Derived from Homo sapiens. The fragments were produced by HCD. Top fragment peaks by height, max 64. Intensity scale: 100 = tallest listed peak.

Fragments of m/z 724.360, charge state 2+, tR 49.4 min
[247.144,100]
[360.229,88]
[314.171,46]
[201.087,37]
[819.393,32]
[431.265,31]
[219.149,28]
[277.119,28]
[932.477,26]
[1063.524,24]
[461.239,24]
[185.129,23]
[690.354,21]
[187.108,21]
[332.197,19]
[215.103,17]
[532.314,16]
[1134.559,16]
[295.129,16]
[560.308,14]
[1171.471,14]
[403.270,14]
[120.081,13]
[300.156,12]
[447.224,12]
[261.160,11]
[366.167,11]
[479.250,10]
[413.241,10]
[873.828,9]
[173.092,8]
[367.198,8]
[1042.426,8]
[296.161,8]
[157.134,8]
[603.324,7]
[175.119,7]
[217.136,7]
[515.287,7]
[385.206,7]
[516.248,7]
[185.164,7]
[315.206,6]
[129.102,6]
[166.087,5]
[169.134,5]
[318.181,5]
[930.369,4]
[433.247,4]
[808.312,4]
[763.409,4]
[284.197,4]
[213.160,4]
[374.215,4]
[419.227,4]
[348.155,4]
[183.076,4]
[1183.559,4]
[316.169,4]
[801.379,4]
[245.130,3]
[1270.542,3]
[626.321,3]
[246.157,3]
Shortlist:
  EALAMIESTQQAR (firm, 99%)
PTMs: none; Calculated mass: 1446.7137 Da; Cleavages seen: 10 of 12; From protein: Protein kinase C theta type (PRKCQ, Q04759); Protein positions: 290-302
Fragment ions: {"a_2": 173.092, "y_1": 175.119, "b_2-H2O": 183.076, "b_2": 201.087, "y_2": 246.157, "b_3-H2O": 296.161, "b_3": 314.171, "int(LAM)": 316.169, "b_4-H2O": 367.198, "y_3": 374.215, "b_4": 385.206, "b_5": 516.248, "y_5": 603.324, "y_6": 690.354, "y_7-H2O": 801.379, "y_7": 819.393, "y_8": 932.477, "y_9": 1063.524, "y_10": 1134.559}